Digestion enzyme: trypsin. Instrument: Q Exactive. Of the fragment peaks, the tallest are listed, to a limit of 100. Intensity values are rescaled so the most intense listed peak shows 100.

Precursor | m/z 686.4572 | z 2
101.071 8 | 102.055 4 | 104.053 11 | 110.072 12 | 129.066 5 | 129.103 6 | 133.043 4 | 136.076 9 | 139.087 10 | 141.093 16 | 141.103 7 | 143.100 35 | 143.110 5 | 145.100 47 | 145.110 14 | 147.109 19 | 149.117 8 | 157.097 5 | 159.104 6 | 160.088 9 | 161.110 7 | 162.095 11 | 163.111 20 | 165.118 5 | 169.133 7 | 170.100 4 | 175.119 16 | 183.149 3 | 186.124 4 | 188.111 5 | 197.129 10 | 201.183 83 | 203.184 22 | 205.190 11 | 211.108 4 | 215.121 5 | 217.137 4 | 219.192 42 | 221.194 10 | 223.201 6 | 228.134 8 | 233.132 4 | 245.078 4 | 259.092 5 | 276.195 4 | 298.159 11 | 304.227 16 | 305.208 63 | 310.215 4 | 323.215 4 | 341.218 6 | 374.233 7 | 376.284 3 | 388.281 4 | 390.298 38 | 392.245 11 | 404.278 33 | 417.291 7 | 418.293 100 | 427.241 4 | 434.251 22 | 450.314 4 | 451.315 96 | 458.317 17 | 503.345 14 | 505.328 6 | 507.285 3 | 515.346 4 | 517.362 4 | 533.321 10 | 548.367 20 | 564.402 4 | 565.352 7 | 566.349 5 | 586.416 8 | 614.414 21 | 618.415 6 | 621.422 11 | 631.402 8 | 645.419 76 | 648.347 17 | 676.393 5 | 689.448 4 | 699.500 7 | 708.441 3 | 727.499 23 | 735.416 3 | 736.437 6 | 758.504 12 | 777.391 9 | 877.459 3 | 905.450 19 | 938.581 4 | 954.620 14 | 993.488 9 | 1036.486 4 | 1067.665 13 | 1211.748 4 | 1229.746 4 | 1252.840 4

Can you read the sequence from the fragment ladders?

Precursor m/z 686.4572 at 2+ works out to 1370.900 Da neutral mass.

y ions in order from the C-terminus, measured from water plus a proton (19.018):
y1 451.315: +432.297 = K(+304.21)
y2 548.367: +97.052 = P
y3 645.419: +97.052 = P
y4 758.504: +113.085 = L/I
y6 954.620: +196.116 = tentatively P + V, order unknown
Between the last y ion and the whole peptide (MH+): 417.29 = L/I with the terminal +304.21

b-ion ladder, read starting at the N-terminus, from a single proton (1.007):
b1 418.293: +417.286 = L/I with the terminal +304.21
b2 515.346: +97.053 = P
b3 614.414: +99.068 = V
b4 727.499: +113.085 = L/I
MH+ - H2O - last b ion: 626.40 = a gap, not read here

The peptide comes out as [+304.2054]-LPVLPPK[+304.2054], calculated mass 1370.911 Da. The masses do not tell L from I, so that choice is not read from the ladders.

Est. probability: 0.98
Peak assignments: 418.293 = b1, 451.315 = y1, 645.419 = y3, 305.208 = whole tag, 390.298 = a1, 727.499 = b4, 614.414 = b3, 548.367 = y2, 954.620 = y6, 758.504 = y4, 586.416 = a3, 699.500 = a4, 515.346 = b2
Likely also present: [+304.2054]-EVDEQMLNVQNK[+304.2054]/3 at m/z 685.70, with 533.321 = b2, 648.347 = b3, 777.391 = b4, 905.450 = b5, 1036.486 = b6